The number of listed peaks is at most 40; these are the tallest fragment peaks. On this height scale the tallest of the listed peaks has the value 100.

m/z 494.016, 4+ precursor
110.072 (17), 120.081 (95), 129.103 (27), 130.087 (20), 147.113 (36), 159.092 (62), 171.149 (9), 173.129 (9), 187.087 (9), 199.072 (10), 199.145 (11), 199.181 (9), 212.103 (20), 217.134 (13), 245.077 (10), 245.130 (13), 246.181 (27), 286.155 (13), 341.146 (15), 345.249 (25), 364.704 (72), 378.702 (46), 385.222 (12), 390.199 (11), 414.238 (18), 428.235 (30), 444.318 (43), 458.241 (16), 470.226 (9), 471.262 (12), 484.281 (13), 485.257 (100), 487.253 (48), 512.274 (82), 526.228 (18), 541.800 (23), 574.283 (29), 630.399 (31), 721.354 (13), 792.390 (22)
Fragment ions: [(147.113, "y1"), (390.199, "y3"), (487.253, "y4"), (574.283, "y5"), (721.354, "y6"), (792.390, "y7"), (512.274, "b4"), (378.702, "b6++"), (428.235, "b7++"), (485.257, "b8++"), (541.800, "b9++"), (129.103, "y1-H2O"), (130.087, "y1-NH3"), (187.087, "y3-NH3++"), (470.226, "y4-NH3"), (484.281, "a4"), (212.103, "internal PN"), (217.134, "internal PF-CO"), (245.130, "internal PF"), (341.146, "internal PNE"), (458.241, "internal PFVN"), (110.072, "H immonium"), (120.081, "F immonium")]
Proposed sequence: RFAHPFVNLVAFSPNEK
P(correct): 0.99
Also possible: none found
Mods: none
Monoisotopic mass: 1972.0319 Da
Share of listed intensity explained: 64%
Backbone bonds with an ion: 11 of 16
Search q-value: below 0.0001
Protein match: Eukaryotic translation initiation factor 3 subunit B (prt-1, Q7S464)
Location: 234-250
Measured neutral mass: 1972.035 Da
Order not fixed by the main ion series: R1-H4, P5-F6, N15-E16

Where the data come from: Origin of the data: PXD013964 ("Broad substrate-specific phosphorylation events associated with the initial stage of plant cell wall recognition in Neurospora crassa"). This sample is of Neurospora crassa origin. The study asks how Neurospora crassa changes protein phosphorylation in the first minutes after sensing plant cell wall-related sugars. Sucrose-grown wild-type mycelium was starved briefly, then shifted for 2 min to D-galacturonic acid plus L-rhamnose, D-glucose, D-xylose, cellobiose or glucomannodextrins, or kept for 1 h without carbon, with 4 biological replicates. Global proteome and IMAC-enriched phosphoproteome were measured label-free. Sample conditions: strain: FGSC 2489; genotype: wild type; medium: Vogel's salts, pre-grown on 2% sucrose; treatment: cellobiose; dose: 0.5%; time: 2 minute. The enzyme used for digestion was trypsin. Spectra were acquired on Q Exactive.